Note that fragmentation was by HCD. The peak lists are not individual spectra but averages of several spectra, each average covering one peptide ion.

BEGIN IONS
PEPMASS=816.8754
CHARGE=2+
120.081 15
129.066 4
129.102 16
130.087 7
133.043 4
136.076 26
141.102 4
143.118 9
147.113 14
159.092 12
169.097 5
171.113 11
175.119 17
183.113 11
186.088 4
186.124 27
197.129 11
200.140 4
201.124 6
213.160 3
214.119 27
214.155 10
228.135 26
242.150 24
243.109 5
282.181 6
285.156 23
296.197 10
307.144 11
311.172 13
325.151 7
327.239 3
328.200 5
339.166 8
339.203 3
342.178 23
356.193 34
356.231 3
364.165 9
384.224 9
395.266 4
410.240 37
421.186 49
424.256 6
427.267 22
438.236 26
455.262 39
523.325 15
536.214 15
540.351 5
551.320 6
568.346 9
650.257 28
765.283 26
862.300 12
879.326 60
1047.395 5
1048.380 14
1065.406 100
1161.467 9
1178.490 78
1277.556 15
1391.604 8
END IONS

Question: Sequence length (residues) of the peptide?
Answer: Residues: 15.

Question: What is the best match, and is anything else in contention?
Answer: AGINVLWNDNDGGC[Carbamidomethyl]K (confidence 99%)

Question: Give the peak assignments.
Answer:
m/z 129.066: b2
m/z 129.102: y1-H2O
m/z 130.087: y1-NH3
m/z 133.043: Imm-C(cam)
m/z 143.118: int GI-CO
m/z 147.113: y1
m/z 159.092: Imm-W
m/z 171.113: int GI
m/z 186.124: int NV-CO
m/z 200.140: int IN-CO
m/z 213.160: int VL
m/z 214.119: int NV
m/z 214.155: a3
m/z 228.135: int IN
m/z 242.150: b3
m/z 285.156: int GIN
m/z 307.144: y2
m/z 328.200: a4
m/z 339.166: b4-NH3
m/z 356.193: b4
m/z 364.165: y3
m/z 384.224: int GINV
m/z 421.186: y4
m/z 427.267: a5
m/z 438.236: b5-NH3
m/z 455.262: b5
m/z 536.214: y5
m/z 540.351: a6
m/z 551.320: b6-NH3
m/z 568.346: b6
m/z 650.257: y6
m/z 765.283: y7
m/z 862.300: y8-NH3
m/z 879.326: y8
m/z 1047.395: y9-H2O
m/z 1048.380: y9-NH3
m/z 1065.406: y9
m/z 1161.467: y10-NH3
m/z 1178.490: y10
m/z 1277.556: y11
m/z 1391.604: y12

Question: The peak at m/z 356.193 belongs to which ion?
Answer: m/z 356.193 = b4; the first 4 residues (AGIN), charge 1+.

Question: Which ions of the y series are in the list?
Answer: y1, y2, y3, y4, y5, y6, y7, y8, y9, y10, y11 and y12.